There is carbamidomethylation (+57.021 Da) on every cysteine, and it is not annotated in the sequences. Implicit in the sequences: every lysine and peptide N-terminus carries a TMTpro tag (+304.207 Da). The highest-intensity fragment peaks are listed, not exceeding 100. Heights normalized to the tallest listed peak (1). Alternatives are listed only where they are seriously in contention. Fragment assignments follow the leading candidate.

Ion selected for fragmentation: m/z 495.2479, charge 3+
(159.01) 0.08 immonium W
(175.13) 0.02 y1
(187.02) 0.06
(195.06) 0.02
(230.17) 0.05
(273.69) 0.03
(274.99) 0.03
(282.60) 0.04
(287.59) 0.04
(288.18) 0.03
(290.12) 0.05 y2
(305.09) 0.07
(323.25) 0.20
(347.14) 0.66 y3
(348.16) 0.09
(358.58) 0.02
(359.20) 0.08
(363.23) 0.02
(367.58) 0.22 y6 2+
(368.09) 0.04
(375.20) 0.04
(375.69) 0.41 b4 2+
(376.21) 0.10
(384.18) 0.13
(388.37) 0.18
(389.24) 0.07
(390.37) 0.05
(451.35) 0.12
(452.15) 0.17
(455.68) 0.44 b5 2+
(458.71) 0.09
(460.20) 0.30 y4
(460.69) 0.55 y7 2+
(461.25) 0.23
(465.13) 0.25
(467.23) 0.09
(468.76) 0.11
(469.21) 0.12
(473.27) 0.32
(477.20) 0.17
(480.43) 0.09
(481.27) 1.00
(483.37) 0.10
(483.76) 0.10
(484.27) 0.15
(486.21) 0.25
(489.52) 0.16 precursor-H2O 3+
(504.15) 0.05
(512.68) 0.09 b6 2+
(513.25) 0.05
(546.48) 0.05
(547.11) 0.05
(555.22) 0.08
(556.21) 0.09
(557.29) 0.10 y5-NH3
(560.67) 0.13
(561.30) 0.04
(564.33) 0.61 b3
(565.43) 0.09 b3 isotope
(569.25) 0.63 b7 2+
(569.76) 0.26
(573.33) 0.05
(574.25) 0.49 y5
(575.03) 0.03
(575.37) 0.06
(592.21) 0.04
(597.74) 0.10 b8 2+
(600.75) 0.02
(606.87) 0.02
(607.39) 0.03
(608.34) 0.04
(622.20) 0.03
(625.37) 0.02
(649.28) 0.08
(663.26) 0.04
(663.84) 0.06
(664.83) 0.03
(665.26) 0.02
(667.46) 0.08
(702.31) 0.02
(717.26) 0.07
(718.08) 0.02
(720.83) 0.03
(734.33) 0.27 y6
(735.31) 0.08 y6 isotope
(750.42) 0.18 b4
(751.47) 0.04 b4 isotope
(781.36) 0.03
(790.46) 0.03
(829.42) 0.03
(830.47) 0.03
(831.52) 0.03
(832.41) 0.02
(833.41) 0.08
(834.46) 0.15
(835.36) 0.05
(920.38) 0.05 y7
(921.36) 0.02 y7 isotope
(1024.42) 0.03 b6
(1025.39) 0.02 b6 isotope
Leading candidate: STAWCNIGDR
Certainty: almost certain
Formula: C56[13C]7H99N17[15N]2O20S
Theoretical neutral mass: 1482.7210 Da
Precursor mass error: +0.6 ppm
Share of listed intensity explained: 46%
Bond coverage: 7 of 9
Source protein: Secreted protein (KY5_0778c, A0A291Q2S8)
Species: Streptomyces formicae
Stretches of unproven order: S1-A3

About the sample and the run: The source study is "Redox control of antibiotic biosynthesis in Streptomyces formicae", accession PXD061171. Origin (species): Streptomyces formicae. Sample details: material: whole-cell biomass; medium: SFM agar; time: 5 days growth. Peptides were generated by digestion with trypsin. The mass spectrometer used was Orbitrap Eclipse, with CID as the fragmentation method. Fragments were measured at unit resolution, so match them within 0.5 m/z.